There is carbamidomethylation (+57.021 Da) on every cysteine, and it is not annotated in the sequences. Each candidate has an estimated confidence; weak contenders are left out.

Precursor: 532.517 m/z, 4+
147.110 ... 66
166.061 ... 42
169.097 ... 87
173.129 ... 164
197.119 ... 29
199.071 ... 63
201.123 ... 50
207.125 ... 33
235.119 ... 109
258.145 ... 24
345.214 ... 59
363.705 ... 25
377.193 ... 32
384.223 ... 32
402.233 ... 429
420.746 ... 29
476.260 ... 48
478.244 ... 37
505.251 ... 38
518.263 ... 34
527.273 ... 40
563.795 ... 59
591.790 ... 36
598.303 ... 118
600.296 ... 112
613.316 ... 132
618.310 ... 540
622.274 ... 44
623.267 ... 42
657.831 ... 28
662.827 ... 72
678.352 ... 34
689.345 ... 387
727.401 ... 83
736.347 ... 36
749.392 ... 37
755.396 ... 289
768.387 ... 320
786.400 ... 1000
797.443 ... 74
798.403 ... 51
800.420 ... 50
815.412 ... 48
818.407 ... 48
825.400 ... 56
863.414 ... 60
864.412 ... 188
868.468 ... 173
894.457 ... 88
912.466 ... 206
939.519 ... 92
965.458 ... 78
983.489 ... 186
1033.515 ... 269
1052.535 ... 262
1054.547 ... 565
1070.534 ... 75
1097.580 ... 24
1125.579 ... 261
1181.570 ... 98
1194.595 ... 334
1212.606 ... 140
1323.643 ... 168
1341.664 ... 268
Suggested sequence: AAPHGAIHLADASEPATDGPTK
Posterior probability: 99%
PTMs: none
Elemental formula: C91H143N27O32
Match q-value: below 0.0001
Protein: PH domain-containing protein (SMACR_00211, A0A8S9A1B3)
Protein positions: 152-173
Fragment annotation: y(1) (147.110) | y(3) (345.214) | y(4) (402.233) | y(6) (618.310) | y(7) (689.345) | y(8) (786.400) | b(4) (377.193) | b(6) (505.251) | b(8) (755.396) | b(9) (868.468) | b(10) (939.519) | b(11) (1054.547) | b(12) (1125.579) | b(13) (1212.606) | b(14) (1341.664) | b(18)^2 (863.414) | y(4)-18 (384.223) | y(6)-18 (600.296) | y(8)-18 (768.387) | b(13)-18 (1194.595) | b(14)-18 (1323.643) | a(8) (727.401) | a(12) (1097.580) | AP internal (169.097) | PH-28 internal (207.125) | PH internal (235.119) | PHGAI internal (476.260) | PHGAIH internal (613.316)

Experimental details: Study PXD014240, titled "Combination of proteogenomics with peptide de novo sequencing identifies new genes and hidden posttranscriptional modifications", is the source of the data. Biological source: Sordaria macrospora. Recorded for this sample: strain: R19027 (wild type); genotype: wild type; genome: PRJNA391581; material: mycelium; time: 7 days; medium: BMM liquid medium; method: trypsin digestion, pH 8. Digestion: trypsin.